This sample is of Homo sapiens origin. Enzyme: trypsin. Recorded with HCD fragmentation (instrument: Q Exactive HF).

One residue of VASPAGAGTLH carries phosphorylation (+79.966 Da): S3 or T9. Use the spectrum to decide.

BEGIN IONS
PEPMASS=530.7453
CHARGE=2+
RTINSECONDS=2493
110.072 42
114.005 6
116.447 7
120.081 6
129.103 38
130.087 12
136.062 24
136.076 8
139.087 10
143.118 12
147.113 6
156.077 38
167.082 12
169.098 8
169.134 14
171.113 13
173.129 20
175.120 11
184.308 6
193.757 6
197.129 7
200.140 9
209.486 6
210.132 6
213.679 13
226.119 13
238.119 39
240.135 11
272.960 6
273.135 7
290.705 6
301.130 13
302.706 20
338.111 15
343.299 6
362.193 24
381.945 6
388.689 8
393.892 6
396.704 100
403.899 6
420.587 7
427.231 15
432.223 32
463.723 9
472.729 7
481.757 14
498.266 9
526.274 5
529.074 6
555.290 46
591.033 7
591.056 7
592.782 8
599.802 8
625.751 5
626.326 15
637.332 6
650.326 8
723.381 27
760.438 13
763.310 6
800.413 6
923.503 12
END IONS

Site: S3. Peptide: VAS[Phospho]PAGAGTLH. The assignment to S3 agrees with y8^2 at 362.193, y6 at 555.290 and y8 at 723.381, while the assignment to T9 does not.

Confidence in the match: confident
Fragment matches: imm(H) (110.072), a2 (143.118), y1 (156.077), int PA (169.098), b2 (171.113), int PAG (226.119), b3-H3PO4 (240.135), b3 (338.111), y8^2 (362.193), y9-H3PO4^2 (396.704), y4 (427.231), y10-H3PO4^2 (432.223), prec-H3PO4^2 (481.757), y5 (498.266), y6 (555.290), y7 (626.326), y8 (723.381)